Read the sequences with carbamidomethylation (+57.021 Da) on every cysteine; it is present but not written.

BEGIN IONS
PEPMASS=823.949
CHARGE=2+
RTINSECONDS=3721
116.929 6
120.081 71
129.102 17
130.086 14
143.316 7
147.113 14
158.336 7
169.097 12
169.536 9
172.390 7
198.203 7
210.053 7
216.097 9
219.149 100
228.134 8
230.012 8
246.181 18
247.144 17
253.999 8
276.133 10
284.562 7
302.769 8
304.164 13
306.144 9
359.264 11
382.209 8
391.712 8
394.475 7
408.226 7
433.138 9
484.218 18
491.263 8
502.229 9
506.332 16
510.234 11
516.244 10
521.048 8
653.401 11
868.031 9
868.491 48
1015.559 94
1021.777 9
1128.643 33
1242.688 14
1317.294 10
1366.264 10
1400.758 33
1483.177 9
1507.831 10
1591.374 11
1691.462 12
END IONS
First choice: VFGTNIFSQFFLVK
Match probability: 99%
Could also be: n/a
Elemental formula: C82H119N17O19
Explained intensity: 70%
Bond coverage: 11 of 13
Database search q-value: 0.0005
Protein: Uncharacterized protein (LOC100809384, A0A0R0J965)
Taxon: Glycine max
Measured neutral mass: 1645.883 Da
Peak annotations: imm(F) at 120.081; y(1)-H2O+ at 129.102; y(1)-NH3+ at 130.086; y(1)+ at 147.113; internal TN at 216.097; a(2)+ at 219.149; internal NI at 228.134; y(2)+ at 246.181; b(2)+ at 247.144; internal QF at 276.133; b(3)+ at 304.164; internal FGT at 306.144; y(3)+ at 359.264; internal FFL at 408.226; b(5)-NH3+ at 502.229; y(4)+ at 506.332; internal FSQF at 510.234; y(5)+ at 653.401; y(7)+ at 868.491; y(8)+ at 1015.559; y(9)+ at 1128.643; y(10)+ at 1242.688; y(12)+ at 1400.758

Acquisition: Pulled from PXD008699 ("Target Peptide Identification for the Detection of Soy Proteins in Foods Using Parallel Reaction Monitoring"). The sample originates from Glycine max. Recorded for this sample: material: seed (soy ingredient); extract: Tris-HCl urea DTT PVPP buffer, tryptic digest. Digested with trypsin. MS instrument: Q Exactive | fragmentation: HCD.